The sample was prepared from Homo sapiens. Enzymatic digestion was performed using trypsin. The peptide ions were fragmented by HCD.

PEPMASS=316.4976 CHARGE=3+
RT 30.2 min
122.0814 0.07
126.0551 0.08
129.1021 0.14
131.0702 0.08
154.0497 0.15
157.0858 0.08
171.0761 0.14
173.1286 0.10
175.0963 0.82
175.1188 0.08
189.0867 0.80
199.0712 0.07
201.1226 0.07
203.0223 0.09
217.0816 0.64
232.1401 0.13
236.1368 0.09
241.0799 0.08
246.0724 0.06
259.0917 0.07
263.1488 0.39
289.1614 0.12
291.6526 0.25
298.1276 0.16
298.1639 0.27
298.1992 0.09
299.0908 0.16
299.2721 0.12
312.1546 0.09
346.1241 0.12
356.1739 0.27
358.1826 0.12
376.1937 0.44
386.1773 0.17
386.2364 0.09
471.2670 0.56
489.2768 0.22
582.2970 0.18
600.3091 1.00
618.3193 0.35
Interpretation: LSEELSGGR
Certainty: confident
Modified residues: none | Theoretical neutral mass: 946.4720 Da | Error: -1.1 ppm | Explained intensity: 39% | Cleavages seen: 7 of 8 | Measured neutral mass: 946.471 Da
Explained peaks:
m/z 173.1286: a2
m/z 175.1188: y1
m/z 201.1226: b2
m/z 232.1401: y2
m/z 236.1368: y5-H2O++
m/z 289.1614: y3
m/z 312.1546: b3-H2O
m/z 346.1241: internal SEE
m/z 358.1826: y4-H2O
m/z 376.1937: y4
m/z 471.2670: y5-H2O
m/z 489.2768: y5
m/z 600.3091: y6-H2O
m/z 618.3193: y6